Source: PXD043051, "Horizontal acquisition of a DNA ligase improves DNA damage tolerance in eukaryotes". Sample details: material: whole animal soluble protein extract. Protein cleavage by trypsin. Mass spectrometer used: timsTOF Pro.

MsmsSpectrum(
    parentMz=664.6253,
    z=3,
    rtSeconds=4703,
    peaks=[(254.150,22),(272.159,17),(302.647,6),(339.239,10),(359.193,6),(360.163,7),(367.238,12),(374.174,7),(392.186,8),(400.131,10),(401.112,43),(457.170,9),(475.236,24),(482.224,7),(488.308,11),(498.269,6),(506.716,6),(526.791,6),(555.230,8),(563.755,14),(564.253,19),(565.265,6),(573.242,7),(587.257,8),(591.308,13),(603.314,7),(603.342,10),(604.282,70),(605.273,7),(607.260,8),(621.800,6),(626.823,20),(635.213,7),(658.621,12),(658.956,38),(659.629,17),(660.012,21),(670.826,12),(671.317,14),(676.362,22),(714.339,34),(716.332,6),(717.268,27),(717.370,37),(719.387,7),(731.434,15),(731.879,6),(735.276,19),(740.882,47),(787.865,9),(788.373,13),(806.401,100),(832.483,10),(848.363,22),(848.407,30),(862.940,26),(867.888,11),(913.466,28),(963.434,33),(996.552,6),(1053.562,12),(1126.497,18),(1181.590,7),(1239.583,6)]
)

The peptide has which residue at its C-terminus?
Residue: arginine (R).

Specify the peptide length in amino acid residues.
Residue count: 15.

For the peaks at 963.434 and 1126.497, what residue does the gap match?
With a residue mass of 163.063, tyrosine (Y) matches the gap of 163.063.

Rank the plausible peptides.
QEC[+57.0215]FSTLYDMIEHYR - very strong

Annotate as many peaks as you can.
302.647 y_4++, 359.193 y_5++, 374.174 internal MIE, 392.186 internal LYD, 400.131 b_3-H2O, 401.112 b_3-NH3, 475.236 y_3, 482.224 y_7++, 555.230 y_8-NH3++, 563.755 y_8++, 564.253 y_8++ isotope, 587.257 y_4-NH3, 604.282 y_4, 635.213 b_5-NH3, 658.621 prec-H2O+++, 658.956 prec-NH3+++, 670.826 y_10++, 714.339 y_11++, 717.370 y_5, 735.276 b_6-H2O, 787.865 y_12++, 788.373 y_12++ isotope, 848.363 b_7-H2O, 848.407 y_6, 867.888 y_13++, 963.434 y_7, 1126.497 y_8, 1239.583 y_9

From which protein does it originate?
protein-tyrosine-phosphatase (XAT740_LOCUS23775, A0A814WIV8, Adineta ricciae), residues 540 to 554 (other genes whose proteins hold it: 7).

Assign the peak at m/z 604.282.
What appears at m/z 604.282 is y_4, namely the last 4 residues (EHYR), charge 1+.

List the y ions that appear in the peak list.
y3, y4, y5, y6, y7, y8, y9, y10, y11, y12 and y13.

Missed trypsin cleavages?
Count: 0.